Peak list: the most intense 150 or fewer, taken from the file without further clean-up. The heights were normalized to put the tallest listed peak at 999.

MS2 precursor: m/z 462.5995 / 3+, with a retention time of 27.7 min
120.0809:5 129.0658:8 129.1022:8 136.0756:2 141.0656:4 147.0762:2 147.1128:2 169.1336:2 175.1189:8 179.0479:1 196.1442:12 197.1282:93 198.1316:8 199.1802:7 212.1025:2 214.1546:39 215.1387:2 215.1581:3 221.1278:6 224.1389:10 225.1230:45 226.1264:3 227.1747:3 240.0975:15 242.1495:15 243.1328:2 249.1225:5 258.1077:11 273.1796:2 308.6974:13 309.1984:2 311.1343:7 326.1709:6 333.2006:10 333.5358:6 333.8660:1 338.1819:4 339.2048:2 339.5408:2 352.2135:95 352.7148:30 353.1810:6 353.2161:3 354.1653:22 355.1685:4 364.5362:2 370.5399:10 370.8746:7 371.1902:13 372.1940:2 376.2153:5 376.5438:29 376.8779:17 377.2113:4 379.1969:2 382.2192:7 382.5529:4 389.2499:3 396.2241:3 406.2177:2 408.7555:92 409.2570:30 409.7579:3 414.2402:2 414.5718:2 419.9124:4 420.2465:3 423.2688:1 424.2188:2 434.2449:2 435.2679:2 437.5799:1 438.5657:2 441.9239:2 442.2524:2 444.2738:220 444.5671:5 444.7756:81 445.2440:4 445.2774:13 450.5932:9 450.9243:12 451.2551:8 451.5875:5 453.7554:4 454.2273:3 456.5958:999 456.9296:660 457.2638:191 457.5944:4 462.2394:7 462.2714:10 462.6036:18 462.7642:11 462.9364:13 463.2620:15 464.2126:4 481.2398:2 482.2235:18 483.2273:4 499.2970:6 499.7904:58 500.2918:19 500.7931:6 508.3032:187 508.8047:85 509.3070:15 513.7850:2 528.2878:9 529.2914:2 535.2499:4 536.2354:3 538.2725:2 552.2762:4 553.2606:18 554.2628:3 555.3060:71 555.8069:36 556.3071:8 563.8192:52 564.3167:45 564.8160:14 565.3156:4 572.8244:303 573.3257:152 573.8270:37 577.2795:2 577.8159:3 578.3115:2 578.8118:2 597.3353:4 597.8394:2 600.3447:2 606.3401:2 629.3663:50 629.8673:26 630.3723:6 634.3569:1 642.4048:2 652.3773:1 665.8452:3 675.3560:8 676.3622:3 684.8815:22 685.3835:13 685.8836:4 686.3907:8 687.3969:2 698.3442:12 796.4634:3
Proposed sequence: QLEQALSARTLR (99%)
Modified residues: none; Elemental formula: C58H104N20O19; Share of listed intensity explained: 87%; Backbone bonds with an ion: 10 of 11; Order not shown by the fragments: T10-L11
Marked peaks: 456.5958 is precursor-H2O^3+, 456.9296 is precursor-H2O^3+ iso1, 572.8244 is y10^2+, 444.2738 is y8^2+, 457.2638 is precursor-H2O^3+ iso2, 508.3032 is y9^2+, 573.3257 is y10^2+ iso1, 352.2135 is y6^2+, 197.1282 is int. TL-H2O, 408.7555 is y7^2+, 508.8047 is y9^2+ iso1, 444.7756 is y8^2+ iso1, 499.7904 is y9-NH3^2+, 563.8192 is y10-H2O^2+, 629.3663 is y11^2+, 564.3167 is y10-H2O^2+ iso1, 225.1230 is b2-NH3, 214.1546 is a2, 573.8270 is y10^2+ iso2, 352.7148 is y6^2+ iso1, 409.2570 is y7^2+ iso1, 629.8673 is y11^2+ iso1, 354.1653 is b3-NH3, 500.2918 is y9-NH3^2+ iso1, 482.2235 is b4-NH3, 553.2606 is b5-NH3, 242.1495 is b2, 509.3070 is y9^2+ iso2, 240.0975 is int. EQ-H2O, 564.8160 is y10-H2O^2+ iso2, 371.1902 is b3, 445.2774 is y8^2+ iso2, 308.6974 is y5^2+, 258.1077 is int. EQ, 224.1389 is b2-H2O, 175.1189 is y1, 198.1316 is int. TL-H2O iso1, 382.2192 is y10^3+, 630.3723 is y11^2+ iso2, 353.1810 is b3-H2O, 499.2970 is y9-H2O^2+, 500.7931 is y9-NH3^2+ iso2, 552.2762 is b5-H2O, 457.5944 is precursor-H2O^3+ iso3, 565.3156 is y10-H2O^2+ iso3, 483.2273 is b4-NH3 iso1, 382.5529 is y10^3+ iso1, 597.3353 is b11-H2O^2+, 419.9124 is y11^3+, 355.1685 is b3-NH3 iso1, 554.2628 is b5-NH3 iso1, 353.2161 is y6^2+ iso2, 420.2465 is y11^3+ iso1, 226.1264 is b2-NH3 iso1, 409.7579 is y7^2+ iso2, 389.2499 is y3, 215.1581 is a2 iso1, 309.1984 is y5^2+ iso1, 339.2048 is y9^3+, 215.1387 is int. TL, 339.5408 is y9^3+ iso1, 273.1796 is y4^2+, 481.2398 is b4-H2O, 435.2679 is y8-H2O^2+, 606.3401 is b11^2+, 372.1940 is b3 iso1, 597.8394 is b11-H2O^2+ iso1, 243.1328 is int. LE

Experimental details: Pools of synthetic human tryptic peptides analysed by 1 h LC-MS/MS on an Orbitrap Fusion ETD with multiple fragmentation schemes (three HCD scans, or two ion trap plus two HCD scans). Conditions of this sample: run type: standard. Fragmentation method: HCD. The sample consists of synthetic peptides.